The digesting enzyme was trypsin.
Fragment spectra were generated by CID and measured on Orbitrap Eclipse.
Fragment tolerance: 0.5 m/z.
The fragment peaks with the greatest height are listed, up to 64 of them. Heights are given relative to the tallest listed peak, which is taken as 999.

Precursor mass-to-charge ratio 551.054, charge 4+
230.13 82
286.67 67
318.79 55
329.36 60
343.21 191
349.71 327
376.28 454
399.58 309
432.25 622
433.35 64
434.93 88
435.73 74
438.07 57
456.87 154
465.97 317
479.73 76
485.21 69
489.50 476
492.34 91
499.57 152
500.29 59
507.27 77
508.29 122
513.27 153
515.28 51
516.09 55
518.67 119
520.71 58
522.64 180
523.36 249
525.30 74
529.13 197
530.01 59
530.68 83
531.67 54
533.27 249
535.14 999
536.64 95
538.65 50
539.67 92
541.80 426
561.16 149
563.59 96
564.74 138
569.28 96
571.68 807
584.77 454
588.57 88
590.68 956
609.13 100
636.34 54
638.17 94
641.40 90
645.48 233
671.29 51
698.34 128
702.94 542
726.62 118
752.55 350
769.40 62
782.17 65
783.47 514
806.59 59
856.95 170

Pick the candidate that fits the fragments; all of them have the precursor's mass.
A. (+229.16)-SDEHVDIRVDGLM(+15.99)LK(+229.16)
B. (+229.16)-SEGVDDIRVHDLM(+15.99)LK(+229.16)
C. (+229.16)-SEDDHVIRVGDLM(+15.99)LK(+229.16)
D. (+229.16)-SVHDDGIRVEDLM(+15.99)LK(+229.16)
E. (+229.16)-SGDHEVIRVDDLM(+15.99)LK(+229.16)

Choice A ((+229.16)-SDEHVDIRVDGLM(+15.99)LK(+229.16)).

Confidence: almost certain, 99%
Peak labels:
- 318.79: y(3) 2+
- 349.71: b(4) 2+
- 376.28: y(1)
- 399.58: b(5) 2+
- 432.25: b(2)
- 433.35: b(2) isotope
- 456.87: b(6) 2+
- 465.97: b(10) 3+
- 489.50: y(2)
- 513.27: b(7) 2+
- 533.27: a(3)
- 561.16: b(3)
- 571.68: b(13) 3+
- 636.34: y(3)
- 645.48: y(9) 2+
- 698.34: b(4) or b(10) 2+
- 702.94: y(10) 2+
- 752.55: y(11) 2+
- 783.47: b(12) 2+
- 806.59: y(5)
- 856.95: b(13) 2+